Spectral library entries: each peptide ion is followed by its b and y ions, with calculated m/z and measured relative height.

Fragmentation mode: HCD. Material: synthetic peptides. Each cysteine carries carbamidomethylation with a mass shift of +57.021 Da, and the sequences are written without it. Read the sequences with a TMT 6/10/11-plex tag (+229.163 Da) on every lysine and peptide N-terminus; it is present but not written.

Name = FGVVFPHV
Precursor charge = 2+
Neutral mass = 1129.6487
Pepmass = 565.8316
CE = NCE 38
632.397(100) "b4+"
779.465(67) "b5+"
533.328(50) "b3+"
255.145(34) "y2+"
352.198(33) "y3+"
434.260(10) "b2+"
377.239(4) "b1+"
507.292(3) "b7++"
499.266(2) "y4+"
$$$$

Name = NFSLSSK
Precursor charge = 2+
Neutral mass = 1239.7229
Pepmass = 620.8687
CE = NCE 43
344.213(100) "b1+"
550.340(71) "y3+"
578.314(67) "b3+"
463.308(63) "y2+"
376.276(46) "y1+"
491.282(45) "b2+"
750.456(41) "y5+"
663.424(40) "y4+"
691.398(26) "b4+"
897.524(24) "y6+"
778.430(19) "b5+"
865.462(8) "b6+"
$$$$

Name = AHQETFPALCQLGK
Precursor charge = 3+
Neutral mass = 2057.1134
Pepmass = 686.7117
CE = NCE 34
433.297(100) "y2+"
546.381(51) "y3+"
943.484(35) "b6+"
556.290(33) "b8++"
398.711(31) "b5++"
834.471(31) "y5+"
472.245(28) "b6++"
674.440(26) "y4+"
796.415(18) "b5+"
520.772(16) "b7++"
695.367(16) "b4+"
348.187(15) "b4++"
438.266(14) "b2+"
376.276(11) "y1+"
558.326(11) "y8++"
612.832(11) "b9++"
1115.644(11) "y8+"
947.555(10) "y6+"
1111.573(9) "b8+"
566.325(8) "b3+"
1224.657(7) "b9+"
283.666(6) "b3++"
1018.592(5) "y7+"
301.207(3) "b1+"
692.848(3) "b10++"
417.739(2) "y5++"
631.860(2) "y9++"
756.877(2) "b11++"
1040.536(2) "b7+"
$$$$

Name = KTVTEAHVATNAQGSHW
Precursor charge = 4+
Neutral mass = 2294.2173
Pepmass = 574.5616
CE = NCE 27
409.248(100) "b7+++"
544.839(61) "b6++"
613.369(61) "b7++"
465.950(54) "b9+++"
442.271(52) "b8+++"
509.321(28) "b5++"
971.433(28) "y9+"
561.326(20) "b12+++"
900.396(20) "y8+"
499.633(15) "b10+++"
537.647(15) "b11+++"
799.348(13) "y7+"
342.156(11) "y2+"
486.210(11) "y4+"
604.012(11) "b13+++"
685.305(11) "y6+"
205.097(9) "y1+"
639.802(9) "y12++"
614.268(7) "y5+"
623.019(7) "b14+++"
652.030(7) "b15+++"
662.903(7) "b8++"
697.716(7) "b16+++"
1070.501(7) "y10+"
535.754(4) "y10++"
343.156(2) "y6++"
429.188(2) "y3+"
1088.672(2) "b6+"
$$$$

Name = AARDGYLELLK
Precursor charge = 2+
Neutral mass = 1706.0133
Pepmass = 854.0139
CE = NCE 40
376.276(100) "y1+"
643.372(45) "b4+"
1105.584(38) "b8+"
301.207(37) "b1+"
489.360(30) "y2+"
602.444(27) "y3+"
528.346(21) "b3+"
372.244(19) "b2+"
553.296(19) "b8++"
1064.655(18) "y7+"
731.486(13) "y4+"
844.570(11) "y5+"
1218.668(11) "b9+"
1179.682(10) "y8+"
976.541(9) "b7+"
1331.752(9) "b10+"
863.457(8) "b6+"
609.838(7) "b9++"
668.395(4) "y9++"
700.394(4) "b5+"
703.914(4) "y10++"
488.774(3) "b7++"
$$$$

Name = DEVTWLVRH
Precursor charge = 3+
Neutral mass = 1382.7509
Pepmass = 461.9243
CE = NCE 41
474.240(100) "b2+"
573.308(33) "b3+"
345.197(31) "b1+"
524.330(27) "y4+"
156.077(23) "y1+"
411.246(20) "y3+"
674.356(17) "b4+"
710.410(12) "y5+"
312.178(6) "y2+"
811.457(3) "y6+"
860.435(1) "b5+"
$$$$

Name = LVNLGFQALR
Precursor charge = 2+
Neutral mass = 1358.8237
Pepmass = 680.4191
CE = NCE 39
343.254(100) "b1+"
726.471(89) "b5+"
175.119(87) "y1+"
1017.584(75) "y9+"
556.366(62) "b3+"
918.516(51) "y8+"
442.323(47) "b2+"
873.540(42) "b6+"
669.450(31) "b4+"
691.389(31) "y6+"
1001.598(29) "b7+"
1072.635(26) "b8+"
804.473(22) "y7+"
1185.719(17) "b9+"
359.240(10) "y3+"
288.203(9) "y2+"
487.299(6) "y4+"
634.367(6) "y5+"
$$$$

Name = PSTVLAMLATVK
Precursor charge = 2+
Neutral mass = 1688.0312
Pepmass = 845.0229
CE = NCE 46
376.276(100) "y1+"
515.303(84) "b3+"
798.492(79) "b6+"
614.371(78) "b4+"
727.455(74) "b5+"
414.255(33) "b2+"
475.344(24) "y2+"
576.392(22) "y3+"
929.533(21) "b7+"
647.429(19) "y4+"
891.553(9) "y6+"
760.513(8) "y5+"
1042.617(7) "b8+"
$$$$

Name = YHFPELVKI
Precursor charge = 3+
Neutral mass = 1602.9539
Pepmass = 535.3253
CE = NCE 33
530.292(100) "b2+"
677.361(84) "b3+"
452.232(77) "b5++"
489.360(77) "y2+"
588.428(56) "y3+"
701.512(46) "y4+"
464.307(45) "y6++"
927.608(33) "y6+"
508.774(30) "b6++"
339.184(25) "b3++"
265.650(19) "b2++"
830.555(19) "y5+"
393.234(16) "b1+"
387.710(10) "b4++"
903.456(8) "b5+"
537.842(5) "y7++"
132.102(4) "y1+"
558.308(4) "b7++"
$$$$

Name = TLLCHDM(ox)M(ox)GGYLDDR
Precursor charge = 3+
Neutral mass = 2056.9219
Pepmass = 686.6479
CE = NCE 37
485.255(100) "b6++"
290.146(95) "y2+"
717.417(66) "b4+"
557.386(59) "b3+"
175.119(52) "y1+"
795.363(36) "y7+"
444.302(32) "b2+"
558.773(17) "b7++"
427.741(13) "b5++"
331.218(12) "b1+"
738.342(11) "y6+"
969.503(9) "b6+"
405.173(8) "y3+"
518.257(7) "y4+"
854.476(7) "b5+"
681.320(5) "y5+"
689.312(3) "b10++"
632.290(2) "b8++"
660.801(2) "b9++"
770.843(2) "b11++"
1089.434(1) "y9+"
1204.461(1) "y10+"
$$$$